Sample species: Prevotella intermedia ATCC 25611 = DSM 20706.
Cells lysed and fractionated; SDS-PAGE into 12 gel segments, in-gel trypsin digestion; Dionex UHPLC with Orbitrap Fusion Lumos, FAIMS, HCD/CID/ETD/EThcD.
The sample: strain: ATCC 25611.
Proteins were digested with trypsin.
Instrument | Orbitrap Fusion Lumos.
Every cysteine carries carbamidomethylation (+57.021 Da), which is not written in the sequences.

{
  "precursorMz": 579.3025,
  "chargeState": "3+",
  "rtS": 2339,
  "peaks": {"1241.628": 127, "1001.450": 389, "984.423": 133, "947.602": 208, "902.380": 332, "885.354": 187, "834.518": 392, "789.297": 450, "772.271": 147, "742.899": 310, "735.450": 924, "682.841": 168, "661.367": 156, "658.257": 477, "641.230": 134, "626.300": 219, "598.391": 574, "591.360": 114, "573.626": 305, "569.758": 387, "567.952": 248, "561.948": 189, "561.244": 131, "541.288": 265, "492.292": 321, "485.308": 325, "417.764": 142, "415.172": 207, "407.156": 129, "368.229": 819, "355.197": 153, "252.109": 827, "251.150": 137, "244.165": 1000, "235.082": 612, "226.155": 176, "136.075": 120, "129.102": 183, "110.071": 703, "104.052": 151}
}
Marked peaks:
244.165: y2+ +PK
485.308: y4+ +LQ
598.391: y5+ +L
735.450: y6+ +H
368.229: y6++
834.518: y7+ +V
417.764: y7++
947.602: y8+ +L
661.367: y11++ +NEM
742.899: y12++ +Y
541.288: y13+++ +H
252.109: b2+ +NH
415.172: b3+ +Y
658.257: b5+ +NE
789.297: b6+ +M
902.380: b7+ +L
1001.450: b8+ +V
569.758: b9++ +H
626.300: b10++ +L
682.841: b11++ +L
129.102: y1-H2O+
226.155: y2-H2O+
355.197: y3-NH3+
235.082: b2-NH3+
641.230: b5-NH3+
772.271: b6-NH3+
885.354: b7-NH3+
984.423: b8-NH3+
561.244: b9-NH3++
573.626: precursor-NH3+++
251.150: int(HL)
407.156: int(YNE)
492.292: int(HLLQ)
104.052: imm(M)
110.071: imm(H)
136.075: imm(Y)
Likeliest peptide: NHYNEMLVHLLQPK
Posterior probability: 99%
Modifications: none | Calculated mass: 1734.8876 Da | Intensity explained: 95% | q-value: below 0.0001